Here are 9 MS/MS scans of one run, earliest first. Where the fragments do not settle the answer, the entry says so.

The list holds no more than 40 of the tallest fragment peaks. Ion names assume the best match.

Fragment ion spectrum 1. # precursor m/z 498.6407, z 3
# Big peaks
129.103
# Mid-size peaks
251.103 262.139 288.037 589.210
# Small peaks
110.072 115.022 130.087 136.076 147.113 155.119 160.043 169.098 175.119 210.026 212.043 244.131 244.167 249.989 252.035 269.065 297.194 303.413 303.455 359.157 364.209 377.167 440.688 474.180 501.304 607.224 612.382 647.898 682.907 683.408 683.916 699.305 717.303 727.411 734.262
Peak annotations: y1 +K (147.113), y9 (727.411), y9^2 (364.209), y16^2 (682.907), y1-18 (129.103), y1-17 (130.087), y16^2 13C (683.408)
Match: KAAAPAKKPAAAAGAAK selected as M+1 [50%]; alternatively other [50%]

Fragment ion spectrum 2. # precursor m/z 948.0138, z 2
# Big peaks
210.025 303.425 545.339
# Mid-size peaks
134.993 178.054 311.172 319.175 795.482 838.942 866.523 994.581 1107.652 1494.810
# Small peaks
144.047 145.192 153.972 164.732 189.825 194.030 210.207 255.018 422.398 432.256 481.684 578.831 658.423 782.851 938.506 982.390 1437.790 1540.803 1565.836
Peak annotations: y3 +GSR (319.175), y4 +L (432.256), y5 +L (545.339), y6 +I (658.423), y7 +H (795.482), y8 +A (866.523), y9 +Q (994.581), y10 +L (1107.652), y13 +TND (1437.790), y14 +G (1494.810), y15 +A (1565.836), y16-17^2 (838.942), b3-18 (311.172), prec-18^2 (938.506)
Match: VTQAGTNDLQAHILLGSR selected as M+1 [99%]
Elemental formula: C80H136N26O27
Calculated monoisotopic mass: 1893.0068 Da

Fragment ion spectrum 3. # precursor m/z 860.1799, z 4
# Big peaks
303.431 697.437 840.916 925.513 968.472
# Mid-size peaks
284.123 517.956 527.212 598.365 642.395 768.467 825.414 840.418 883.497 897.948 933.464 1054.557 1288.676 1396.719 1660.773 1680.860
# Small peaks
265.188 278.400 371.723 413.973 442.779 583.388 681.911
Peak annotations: y5 (642.395), y8 +PGE (925.513), y9 +E (1054.557), y13 (1396.719), y16^2 +PAD (840.418), y19^2 +AAN (968.472), b5 (598.365), b6 +V (697.437), b7 +A (768.467), b8 +D (883.497), int PAD (284.123), int PADGGE (527.212), y16^2 13C (840.916)
Match: NRLTIVADSNSDTIAANPADGGEVEPGEPEIKR selected as M+2 [55%]; alternatively NRLTIVADSN(deam)SDTIAANPADGGEVEPGEPEIKR selected as M+1 [30%]; alternatively NRLTIVADSNSDTIAAN(deam)PADGGEVEPGEPEIKR selected as M+1 [5%]

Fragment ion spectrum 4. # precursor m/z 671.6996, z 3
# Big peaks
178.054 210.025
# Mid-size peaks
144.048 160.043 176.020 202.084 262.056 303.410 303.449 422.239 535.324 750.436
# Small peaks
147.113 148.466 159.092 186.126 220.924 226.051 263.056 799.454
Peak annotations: y1 +K (147.113), y4 +GAF (422.239), y5 +L (535.324), y14^2 (799.454), b2 +NS (202.084)
Match: NSVNVYKNETLSKLGAFK selected as M+1 [90%]
Elemental formula: C90H146N24O28
Calculated monoisotopic mass: 2011.0738 Da

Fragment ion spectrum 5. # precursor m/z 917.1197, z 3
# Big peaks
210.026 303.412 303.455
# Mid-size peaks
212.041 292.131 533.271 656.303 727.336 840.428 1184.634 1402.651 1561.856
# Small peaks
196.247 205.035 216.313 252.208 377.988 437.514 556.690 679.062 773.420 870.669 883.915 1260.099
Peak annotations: y6 (656.303), y7 +A (727.336), y8 +L (840.428), y14 (1402.651), b2 +YQ (292.131), b4 +QL (533.271)
Match: YQQLIN(deam)ESKQLTGSTTDLAGSSSYR selected as M+1 [45%]; alternatively YQQLINESKQLTGSTTDLAGSSSYR selected as M+2 [35%]; alternatively YQQLINESKQ(deam)LTGSTTDLAGSSSYR selected as M+1 [10%]

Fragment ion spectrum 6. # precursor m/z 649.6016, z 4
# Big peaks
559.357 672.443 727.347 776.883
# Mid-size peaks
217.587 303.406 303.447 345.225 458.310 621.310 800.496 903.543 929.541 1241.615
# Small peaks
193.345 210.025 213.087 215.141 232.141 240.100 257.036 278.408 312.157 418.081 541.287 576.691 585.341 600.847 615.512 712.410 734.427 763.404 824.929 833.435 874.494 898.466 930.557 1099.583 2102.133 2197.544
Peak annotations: y2 +GR (232.141), y3 +L (345.225), y4 +L (458.310), y5 +T (559.357), y6 +L (672.443), y7 +Q (800.496), y8 +E (929.541), b11 (1241.615), b11^2 (621.310), b13^2 +PD (727.347), b14^2 +V (776.883), b15^2 +L (833.435), int PD (213.087), int LT (215.141), int PDV (312.157)
Match: SATRKPDQLEDPDVLEQLTLLGR selected as M+1 [90%]
Elemental formula: C111H188N32O39
Calculated monoisotopic mass: 2593.3711 Da

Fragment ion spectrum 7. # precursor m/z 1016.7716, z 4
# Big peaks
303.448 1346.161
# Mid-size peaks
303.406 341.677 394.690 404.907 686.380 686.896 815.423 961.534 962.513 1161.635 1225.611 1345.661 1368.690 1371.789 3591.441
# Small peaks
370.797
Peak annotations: y8 (961.534), y10 +SL (1161.635), y12 +PL (1371.789), y12^2 (686.380), b24^2 (1346.161)
Match: SVLEQHIEGGMLQESELPRGEELQ(deam)PLSLSIDKELEK selected as M+2 [20%]; alternatively SVLEQHIEGGMLQ(deam)ESELPRGEELQPLSLSIDKELEK selected as M+2 [15%]; alternatively SVLEQ(deam)HIEGGMLQESELPRGEELQPLSLSIDKELEK selected as M+2 [15%]; alternatively SVLEQHIEGGMLQESELPRGEELQPLSLSIDKELEK selected as M+3 [10%]; alternatively other [40%]

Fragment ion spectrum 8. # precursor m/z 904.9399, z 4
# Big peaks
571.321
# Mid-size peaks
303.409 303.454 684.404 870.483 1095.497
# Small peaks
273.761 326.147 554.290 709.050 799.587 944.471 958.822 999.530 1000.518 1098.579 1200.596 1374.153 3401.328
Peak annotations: y5 (571.321), y6 +I (684.404), y7 +W (870.483), y8 +E (999.530), y5-17 (554.290), b19-18^2 (1095.497), int PNN (326.147)
Match: MSMKEVDEQMLNIQNKNSSYFVEWIPNNVK selected as M+1 [55%]; alternatively other [45%]

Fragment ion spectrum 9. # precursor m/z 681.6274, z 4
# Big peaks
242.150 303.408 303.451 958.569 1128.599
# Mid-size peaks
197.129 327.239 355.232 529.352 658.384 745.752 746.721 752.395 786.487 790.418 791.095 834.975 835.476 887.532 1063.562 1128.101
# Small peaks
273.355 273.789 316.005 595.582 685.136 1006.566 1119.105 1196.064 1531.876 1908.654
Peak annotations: y4 (529.352), y5 +E (658.384), y6 +K (786.487), y7 +T (887.532), y8 +A (958.569), y13 (1531.876), y14^2 +H (834.975), y18^2 (1063.562), y19^2 +E (1128.101), y19^3 (752.395), b3 +IGA (242.150), b4 +L (355.232), a4 (327.239), y14^2 13C (835.476), y19^2 13C (1128.599)
Match: IGALLEDNDLHFEALLATKEQLLR selected as M+1 [90%]
Elemental formula: C122H200N32O38
Calculated monoisotopic mass: 2721.4701 Da

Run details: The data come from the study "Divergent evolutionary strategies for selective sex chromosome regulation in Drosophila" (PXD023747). Organism(s): Drosophila virilis. Sample conditions: treatment: FLAG pull-down of MSL2vir-FLAG; extract: anti-FLAG affinity purification, on-bead tryptic digest. The peptides come from proteins digested with trypsin. Fragment spectra were generated by HCD and measured on Q Exactive HF.